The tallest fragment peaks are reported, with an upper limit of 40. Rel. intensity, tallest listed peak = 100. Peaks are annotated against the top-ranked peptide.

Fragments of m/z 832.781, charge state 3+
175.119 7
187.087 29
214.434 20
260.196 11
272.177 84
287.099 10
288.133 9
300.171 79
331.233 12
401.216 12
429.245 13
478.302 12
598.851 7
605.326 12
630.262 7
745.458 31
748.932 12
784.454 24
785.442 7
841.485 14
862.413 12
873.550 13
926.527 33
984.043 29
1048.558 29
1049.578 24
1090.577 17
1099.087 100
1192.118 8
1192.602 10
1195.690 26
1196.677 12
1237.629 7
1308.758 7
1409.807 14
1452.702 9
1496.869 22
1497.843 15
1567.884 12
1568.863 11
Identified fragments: 260.196 (y2), 272.177 (a2), 287.099 (int. DGN), 288.133 (int. WT), 300.171 (b2), 331.233 (y3), 401.216 (b3), 429.245 (int. PIFA), 478.302 (y4), 745.458 (y7), 748.932 (y14 2+), 784.454 (y15 2+), 873.550 (y8), 926.527 (y18 2+), 984.043 (y19 2+), 1048.558 (y20 2+), 1090.577 (y21-NH3 2+), 1099.087 (y21 2+), 1192.118 (y22 2+), 1195.690 (y11), 1308.758 (y12), 1409.807 (y13), 1496.869 (y14), 1567.884 (y15)
Suggested sequence: IWTEDGNLASTLGQHKGPIFALK
Estimated probability: 99%
Other possibilities: none close
Mods: none; Elemental formula: C114H178N30O33; Theoretical neutral mass: 2495.3173 Da; Protein: F-box-like/WD repeat-containing protein TBL1X (Tbl1x, Q9QXE7); Position in protein: 264-286; Protein's organism: Mus musculus; Order not shown by the fragments: G6-L8, G13-H15, G17-I19, L22-K23

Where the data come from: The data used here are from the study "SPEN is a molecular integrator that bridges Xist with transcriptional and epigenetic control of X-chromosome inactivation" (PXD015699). Sample source (organism): Mus musculus. Sample conditions: material: nuclear extract; extract: GFP-trap immunoprecipitate. Proteins were subjected to digestion with trypsin. Note that the data were acquired on Q Exactive HF-X with HCD fragmentation.